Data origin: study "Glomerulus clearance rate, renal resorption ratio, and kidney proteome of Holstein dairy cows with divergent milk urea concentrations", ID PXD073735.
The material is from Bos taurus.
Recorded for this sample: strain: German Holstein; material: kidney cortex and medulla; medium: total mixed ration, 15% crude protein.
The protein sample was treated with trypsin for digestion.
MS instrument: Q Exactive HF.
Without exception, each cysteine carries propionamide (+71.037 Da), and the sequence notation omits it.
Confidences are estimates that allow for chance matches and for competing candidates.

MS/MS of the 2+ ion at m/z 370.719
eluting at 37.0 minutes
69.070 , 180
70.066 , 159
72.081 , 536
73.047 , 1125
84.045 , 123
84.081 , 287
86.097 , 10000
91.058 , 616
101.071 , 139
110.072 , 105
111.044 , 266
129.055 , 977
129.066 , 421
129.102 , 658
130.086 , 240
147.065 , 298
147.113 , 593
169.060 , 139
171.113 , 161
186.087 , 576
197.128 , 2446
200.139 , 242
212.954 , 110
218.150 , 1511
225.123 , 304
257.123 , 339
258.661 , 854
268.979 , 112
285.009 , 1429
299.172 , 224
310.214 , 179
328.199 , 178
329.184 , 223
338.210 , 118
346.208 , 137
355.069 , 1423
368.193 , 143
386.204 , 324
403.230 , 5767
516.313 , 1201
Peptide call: [Gln->pyro-Glu]-QIIGQAK
ID confidence: 99%
Theoretical neutral mass: 739.4228 Da
Explained intensity: 77%
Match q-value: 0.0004
Measured neutral mass: 739.423 Da
Labelled peaks:
69.070 , 180 ?
70.066 , 159 ?
72.081 , 536 ?
73.047 , 1125 ?
84.045 , 123 a1
84.081 , 287 imm(K-NH3)
86.097 , 10000 imm(L/I)
91.058 , 616 ?
101.071 , 139 imm(Q)
110.072 , 105 ?
111.044 , 266 ?
129.055 , 977 ?
129.066 , 421 ?
129.102 , 658 y1-H2O
130.086 , 240 y1-NH3
147.065 , 298 ?
147.113 , 593 y1
169.060 , 139 ?
171.113 , 161 int. IG
186.087 , 576 int. GQ
197.128 , 2446 a2
200.139 , 242 y2-H2O
212.954 , 110 ?
218.150 , 1511 y2
225.123 , 304 b2
257.123 , 339 int. GQA
258.661 , 854 y5++
268.979 , 112 ?
285.009 , 1429 ?
299.172 , 224 int. IGQ
310.214 , 179 a3
328.199 , 178 y3-H2O
329.184 , 223 y3-NH3
338.210 , 118 b3
346.208 , 137 y3
355.069 , 1423 ?
368.193 , 143 ?
386.204 , 324 y4-NH3
403.230 , 5767 y4
516.313 , 1201 y5